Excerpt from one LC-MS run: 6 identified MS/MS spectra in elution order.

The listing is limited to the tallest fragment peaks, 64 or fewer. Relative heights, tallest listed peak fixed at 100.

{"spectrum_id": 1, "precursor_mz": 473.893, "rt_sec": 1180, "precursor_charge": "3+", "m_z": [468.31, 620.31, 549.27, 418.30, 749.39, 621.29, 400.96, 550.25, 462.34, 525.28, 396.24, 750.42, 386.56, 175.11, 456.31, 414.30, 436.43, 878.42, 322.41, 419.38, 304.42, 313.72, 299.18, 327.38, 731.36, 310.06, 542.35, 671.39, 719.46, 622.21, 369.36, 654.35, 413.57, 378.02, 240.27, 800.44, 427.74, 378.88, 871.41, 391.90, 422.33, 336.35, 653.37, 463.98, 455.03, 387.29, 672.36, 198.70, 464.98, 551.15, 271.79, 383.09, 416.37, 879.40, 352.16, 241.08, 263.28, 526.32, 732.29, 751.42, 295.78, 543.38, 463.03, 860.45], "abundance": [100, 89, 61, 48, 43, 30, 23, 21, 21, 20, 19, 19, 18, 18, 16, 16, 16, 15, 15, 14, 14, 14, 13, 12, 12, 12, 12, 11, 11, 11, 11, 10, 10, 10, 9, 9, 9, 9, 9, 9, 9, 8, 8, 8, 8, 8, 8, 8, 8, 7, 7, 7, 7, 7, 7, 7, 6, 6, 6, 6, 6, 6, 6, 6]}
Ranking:
1) RKEQEEAMNER (high, 99%)
Intensity explained: 65%
Observed mass: 1418.657 Da
Matched peaks: 175.11 [y1], 271.79 [b4++], 327.38 [b5-H2O++], 336.35 [b5++], 391.90 [b6-H2O++], 396.24 [b3-H2O], 400.96 [b6++], 414.30 [b3], 418.30 [y3], 419.38 [y3 isotope], 436.43 [b7++], 468.31 [precursor-H2O+++], 525.28 [b4-NH3], 526.32 [b4-NH3 isotope], 542.35 [b4], 549.27 [y4], 550.25 [y4 isotope], 620.31 [y5], 621.29 [y5 isotope], 653.37 [b5-H2O], 671.39 [b5], 749.39 [y6], 750.42 [y6 isotope], 800.44 [b6], 860.45 [y7-H2O], 871.41 [b7], 878.42 [y7], 879.40 [y7 isotope]

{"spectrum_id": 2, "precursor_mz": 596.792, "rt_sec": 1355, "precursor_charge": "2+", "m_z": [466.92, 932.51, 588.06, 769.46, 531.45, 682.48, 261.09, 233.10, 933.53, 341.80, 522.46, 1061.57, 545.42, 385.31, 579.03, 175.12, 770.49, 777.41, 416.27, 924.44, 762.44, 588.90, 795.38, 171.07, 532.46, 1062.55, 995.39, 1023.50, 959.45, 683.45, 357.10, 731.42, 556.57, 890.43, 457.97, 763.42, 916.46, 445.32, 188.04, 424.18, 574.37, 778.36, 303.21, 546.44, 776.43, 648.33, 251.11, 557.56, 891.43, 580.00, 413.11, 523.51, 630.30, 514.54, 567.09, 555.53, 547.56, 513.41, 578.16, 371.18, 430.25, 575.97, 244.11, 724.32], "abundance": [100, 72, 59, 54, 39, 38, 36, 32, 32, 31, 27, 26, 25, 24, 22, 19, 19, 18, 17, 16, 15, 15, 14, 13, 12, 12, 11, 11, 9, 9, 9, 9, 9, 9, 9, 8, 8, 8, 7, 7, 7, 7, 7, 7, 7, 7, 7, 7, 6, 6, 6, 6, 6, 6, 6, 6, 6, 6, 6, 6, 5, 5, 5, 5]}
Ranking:
1) MEYSHEIKR (high, 99%)
Intensity explained: 71%
Observed mass: 1191.569 Da
Matched peaks: 175.12 [y1], 233.10 [a2], 244.11 [b2-NH3], 261.09 [b2], 303.21 [y2], 341.80 [y5++], 385.31 [y6++], 416.27 [y3], 424.18 [b3], 457.97 [y7-H2O++], 466.92 [y7++], 522.46 [y8-H2O++], 531.45 [y8++], 545.42 [y4], 546.44 [y4 isotope], 588.06 [precursor-H2O++], 630.30 [b5-H2O], 648.33 [b5], 682.48 [y5], 683.45 [y5 isotope], 769.46 [y6], 770.49 [y6 isotope], 777.41 [b6], 778.36 [b6 isotope], 890.43 [b7], 932.51 [y7], 933.53 [y7 isotope], 1061.57 [y8], 1062.55 [y8 isotope]

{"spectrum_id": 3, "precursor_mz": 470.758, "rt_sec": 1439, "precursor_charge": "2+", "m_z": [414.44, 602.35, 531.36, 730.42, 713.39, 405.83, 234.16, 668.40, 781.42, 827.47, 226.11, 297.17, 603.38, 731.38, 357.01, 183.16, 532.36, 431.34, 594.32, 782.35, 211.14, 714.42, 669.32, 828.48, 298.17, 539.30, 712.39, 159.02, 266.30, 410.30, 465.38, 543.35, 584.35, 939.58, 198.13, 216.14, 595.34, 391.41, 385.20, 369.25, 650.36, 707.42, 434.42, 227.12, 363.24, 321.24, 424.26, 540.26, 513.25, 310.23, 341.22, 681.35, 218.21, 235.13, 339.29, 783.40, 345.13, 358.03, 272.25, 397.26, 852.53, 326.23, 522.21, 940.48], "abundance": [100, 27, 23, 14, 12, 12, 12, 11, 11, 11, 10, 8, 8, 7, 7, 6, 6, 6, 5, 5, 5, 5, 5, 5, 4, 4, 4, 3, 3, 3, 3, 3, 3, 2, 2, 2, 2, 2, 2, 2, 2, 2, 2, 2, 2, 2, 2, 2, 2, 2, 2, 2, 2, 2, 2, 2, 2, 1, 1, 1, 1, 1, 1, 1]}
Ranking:
1) LPQAPAESK (high, 99%)
Intensity explained: 63%
Observed mass: 939.501 Da
Matched peaks: 183.16 [a2], 211.14 [b2], 216.14 [y2-H2O], 234.16 [y2], 266.30 [y5++], 410.30 [b4], 414.44 [y8++], 531.36 [y5], 532.36 [y5 isotope], 584.35 [y6-H2O], 602.35 [y6], 603.38 [y6 isotope], 712.39 [y7-H2O], 713.39 [y7-NH3], 714.42 [y7-NH3 isotope], 730.42 [y7], 731.38 [y7 isotope], 827.47 [y8], 828.48 [y8 isotope]

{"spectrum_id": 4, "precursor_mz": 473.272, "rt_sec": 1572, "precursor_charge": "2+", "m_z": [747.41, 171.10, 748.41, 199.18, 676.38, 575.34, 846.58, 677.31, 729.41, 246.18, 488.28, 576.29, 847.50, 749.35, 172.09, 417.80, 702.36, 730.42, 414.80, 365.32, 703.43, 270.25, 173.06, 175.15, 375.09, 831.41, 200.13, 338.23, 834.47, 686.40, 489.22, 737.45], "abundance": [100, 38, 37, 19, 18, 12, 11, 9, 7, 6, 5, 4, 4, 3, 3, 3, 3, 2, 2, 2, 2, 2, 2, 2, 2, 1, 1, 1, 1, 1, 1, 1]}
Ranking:
1) VVATSLEAR (high, 99%)
Intensity explained: 91%
Observed mass: 944.529 Da
Matched peaks: 171.10 [a2], 175.15 [y1], 199.18 [b2], 246.18 [y2], 270.25 [b3], 365.32 [y7-H2O++], 414.80 [y8-H2O++], 488.28 [y4], 489.22 [y4 isotope], 575.34 [y5], 576.29 [y5 isotope], 676.38 [y6], 677.31 [y6 isotope], 729.41 [y7-H2O], 747.41 [y7], 748.41 [y7 isotope], 846.58 [y8], 847.50 [y8 isotope]

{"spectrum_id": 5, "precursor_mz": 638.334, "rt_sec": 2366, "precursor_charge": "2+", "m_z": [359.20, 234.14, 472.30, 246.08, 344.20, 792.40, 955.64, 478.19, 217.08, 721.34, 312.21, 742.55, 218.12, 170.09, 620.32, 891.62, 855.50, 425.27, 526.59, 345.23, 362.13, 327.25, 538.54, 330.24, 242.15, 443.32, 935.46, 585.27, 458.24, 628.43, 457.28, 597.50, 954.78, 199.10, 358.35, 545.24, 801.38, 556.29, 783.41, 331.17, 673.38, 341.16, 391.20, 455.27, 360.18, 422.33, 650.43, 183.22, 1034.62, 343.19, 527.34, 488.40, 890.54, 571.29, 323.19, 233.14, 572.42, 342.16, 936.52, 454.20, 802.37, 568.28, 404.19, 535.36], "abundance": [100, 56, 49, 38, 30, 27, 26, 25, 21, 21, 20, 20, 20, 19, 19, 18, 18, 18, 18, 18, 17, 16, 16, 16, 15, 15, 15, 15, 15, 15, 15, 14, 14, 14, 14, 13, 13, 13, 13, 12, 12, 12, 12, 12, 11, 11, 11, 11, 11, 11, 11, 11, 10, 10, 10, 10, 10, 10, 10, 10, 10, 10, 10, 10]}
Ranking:
1) NMLLIDTIQSQ (high, 99%)
Intensity explained: 39%
Observed mass: 1274.653 Da
Matched peaks: 217.08 [y2-NH3], 234.14 [y2], 246.08 [b2], 341.16 [b3-H2O], 344.20 [y3-H2O], 359.20 [b3], 360.18 [b3 isotope], 362.13 [y3], 454.20 [b4-H2O], 455.27 [b4-NH3], 457.28 [y4-H2O], 458.24 [y4-NH3], 472.30 [b4], 585.27 [b5], 673.38 [y6-H2O], 783.41 [b7-H2O], 801.38 [b7]

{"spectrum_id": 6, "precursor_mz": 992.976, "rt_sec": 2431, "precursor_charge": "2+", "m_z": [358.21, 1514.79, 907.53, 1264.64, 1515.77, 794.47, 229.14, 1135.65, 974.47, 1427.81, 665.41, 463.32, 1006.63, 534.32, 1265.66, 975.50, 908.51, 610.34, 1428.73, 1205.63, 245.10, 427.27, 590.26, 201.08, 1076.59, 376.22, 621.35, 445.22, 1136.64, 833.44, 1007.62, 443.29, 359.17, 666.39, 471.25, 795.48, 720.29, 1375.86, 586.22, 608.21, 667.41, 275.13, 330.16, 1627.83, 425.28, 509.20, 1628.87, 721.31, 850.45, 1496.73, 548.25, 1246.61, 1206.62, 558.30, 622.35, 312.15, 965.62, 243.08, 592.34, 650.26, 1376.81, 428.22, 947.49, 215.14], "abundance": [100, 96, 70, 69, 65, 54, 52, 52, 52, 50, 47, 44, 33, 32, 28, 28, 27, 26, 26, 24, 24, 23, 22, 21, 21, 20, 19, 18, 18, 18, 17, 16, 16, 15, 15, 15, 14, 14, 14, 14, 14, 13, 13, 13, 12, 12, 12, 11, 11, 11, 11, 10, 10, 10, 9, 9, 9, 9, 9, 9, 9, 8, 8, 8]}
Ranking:
1) IDEISYEEVLEMASTGAK (high, 99%)
Intensity explained: 69%
Observed mass: 1983.937 Da
Matched peaks: 229.14 [b2], 275.13 [y3], 330.16 [a3], 358.21 [b3], 359.17 [b3 isotope], 376.22 [y4], 443.29 [a4], 445.22 [y5-H2O or y9-H2O++], 463.32 [y5], 471.25 [b4], 534.32 [y6], 558.30 [b5], 665.41 [y7], 666.39 [y7 isotope], 794.47 [y8], 795.48 [y8 isotope], 833.44 [b7-NH3], 850.45 [b7], 907.53 [y9], 908.51 [y9 isotope], 1006.63 [y10], 1007.62 [y10 isotope], 1135.65 [y11], 1136.64 [y11 isotope], 1264.64 [y12], 1265.66 [y12 isotope], 1427.81 [y13], 1428.73 [y13 isotope], 1496.73 [y14-H2O], 1514.79 [y14], 1515.77 [y14 isotope], 1627.83 [y15], 1628.87 [y15 isotope]

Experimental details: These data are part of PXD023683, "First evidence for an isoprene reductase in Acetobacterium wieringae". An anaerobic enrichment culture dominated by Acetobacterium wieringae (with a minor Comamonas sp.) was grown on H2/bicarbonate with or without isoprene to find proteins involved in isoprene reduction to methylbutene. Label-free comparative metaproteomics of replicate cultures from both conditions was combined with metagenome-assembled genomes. Sample conditions: organism: enrichment culture (Acetobacterium wieringae and Comamonas sp.); material: cells; medium: H2/bicarbonate minimal medium; treatment: no isoprene; time: 10 days. Peptides were produced with trypsin as the protease. The mass spectrometer used was Orbitrap Fusion Lumos, with HCD as the fragmentation method. Fragment m/z values are accurate only to about 0.5.